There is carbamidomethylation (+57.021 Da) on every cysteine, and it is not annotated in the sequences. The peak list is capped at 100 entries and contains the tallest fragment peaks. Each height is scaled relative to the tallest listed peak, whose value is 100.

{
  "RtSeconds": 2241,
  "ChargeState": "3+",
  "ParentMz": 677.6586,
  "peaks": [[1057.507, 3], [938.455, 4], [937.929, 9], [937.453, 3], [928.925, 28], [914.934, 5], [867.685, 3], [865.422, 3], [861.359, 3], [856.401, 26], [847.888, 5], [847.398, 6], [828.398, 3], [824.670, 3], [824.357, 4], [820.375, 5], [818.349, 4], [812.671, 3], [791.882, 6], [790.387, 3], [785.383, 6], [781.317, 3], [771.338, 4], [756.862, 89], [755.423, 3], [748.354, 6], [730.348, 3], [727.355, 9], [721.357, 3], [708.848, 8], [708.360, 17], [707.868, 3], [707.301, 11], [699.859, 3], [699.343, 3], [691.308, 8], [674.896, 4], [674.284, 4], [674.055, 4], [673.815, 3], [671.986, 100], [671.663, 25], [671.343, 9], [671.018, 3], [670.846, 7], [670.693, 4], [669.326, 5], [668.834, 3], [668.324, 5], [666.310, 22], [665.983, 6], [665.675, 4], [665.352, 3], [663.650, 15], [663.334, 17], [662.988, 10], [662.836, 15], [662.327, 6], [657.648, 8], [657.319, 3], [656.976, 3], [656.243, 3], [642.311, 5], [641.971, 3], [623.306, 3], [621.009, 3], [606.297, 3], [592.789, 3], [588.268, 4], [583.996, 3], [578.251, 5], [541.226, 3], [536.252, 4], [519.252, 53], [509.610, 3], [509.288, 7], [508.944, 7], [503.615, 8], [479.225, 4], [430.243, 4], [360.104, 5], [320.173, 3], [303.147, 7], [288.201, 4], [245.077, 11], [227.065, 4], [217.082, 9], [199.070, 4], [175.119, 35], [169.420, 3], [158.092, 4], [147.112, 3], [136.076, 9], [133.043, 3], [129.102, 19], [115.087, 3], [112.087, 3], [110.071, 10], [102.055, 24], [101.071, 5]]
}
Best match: YREEELHNLRGDGTGER
Match confidence: secure
PTMs: none | Elemental formula: C83H131N29O31 | Precursor error: -1.3 ppm | Explained intensity: 63% | Cleavages seen: 14 of 16 | Precursor neutral mass: 2029.954 Da
Ions assigned:
175.119  y1
519.252  y5
691.308  y7
847.398  y8
606.297  y11++
662.836  y12++
727.355  y13++
791.882  y14++
856.401  y15++
623.306  y16+++
320.173  b2
578.251  b4
707.301  b5
820.375  b6
479.225  b7++
536.252  b8++
592.789  b9++
670.846  b10++
699.343  b11++
756.862  b12++
785.383  b13++
928.925  b16++
158.092  y1-NH3
674.284  y7-NH3
1057.507  y10-NH3
847.888  y15-NH3++
303.147  b2-NH3
662.327  b10-NH3++
748.354  b12-NH3++
671.663  parent-H2O+++
671.986  parent-NH3+++
102.055  immonium E
110.071  immonium H
112.087  immonium R-NH3
136.076  immonium Y
663.334  y12++ iso1
671.343  b10++ iso1

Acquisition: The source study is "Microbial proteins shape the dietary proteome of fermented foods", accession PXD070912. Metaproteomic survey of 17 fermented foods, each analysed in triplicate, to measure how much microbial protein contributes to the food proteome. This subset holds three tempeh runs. Conditions of this sample: material: tempeh; extract: SDS lysate, S-Trap tryptic peptides. Protease used: trypsin. Fragment spectra were generated by HCD and measured on Orbitrap Exploris 480.